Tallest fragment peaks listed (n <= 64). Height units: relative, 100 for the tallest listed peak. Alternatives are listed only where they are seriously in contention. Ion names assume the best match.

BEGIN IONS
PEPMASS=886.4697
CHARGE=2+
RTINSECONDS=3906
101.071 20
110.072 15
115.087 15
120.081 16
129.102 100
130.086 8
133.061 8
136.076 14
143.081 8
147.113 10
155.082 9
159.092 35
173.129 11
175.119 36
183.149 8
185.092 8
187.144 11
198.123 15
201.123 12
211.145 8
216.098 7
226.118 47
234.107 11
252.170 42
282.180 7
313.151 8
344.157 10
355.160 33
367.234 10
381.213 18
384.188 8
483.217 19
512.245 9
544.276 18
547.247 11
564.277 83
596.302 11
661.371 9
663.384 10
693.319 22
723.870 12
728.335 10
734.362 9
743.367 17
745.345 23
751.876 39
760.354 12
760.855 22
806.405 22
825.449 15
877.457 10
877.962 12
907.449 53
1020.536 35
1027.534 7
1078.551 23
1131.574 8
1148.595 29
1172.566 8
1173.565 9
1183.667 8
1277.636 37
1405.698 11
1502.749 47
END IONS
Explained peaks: y1 175.119; y4 564.277; y5 693.319; y6 806.405; y7 907.449; y8 1020.536; y9 1148.595; y10 1277.636; y11 1405.698; y12 1502.749; y12²⁺ 751.876; b3 367.234; y4-NH3 547.247; y9-NH3 1131.574; y12-NH3²⁺ 743.367; b2-H2O 252.170; precursor-H2O²⁺ 877.457; int. PQ-CO 198.123; int. PQ 226.118; int. PQE 355.160; int. PQEQ 483.217; int. PQEQL 596.302; Q immonium 101.071; Y immonium 136.076; precursor-H2O²⁺ isotope 877.962
Peptide: LK[Formyl]PQEQLTLEPYER, 50%; [Formyl]-LKPQEQLTLEPYER, 40%
Too few site-determining ions to place the modification firmly.
Neutral mass: 1770.925 Da

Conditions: The sample was obtained from Drosophila melanogaster. Proteins were proteolysed with trypsin. Acquired on Q Exactive with HCD.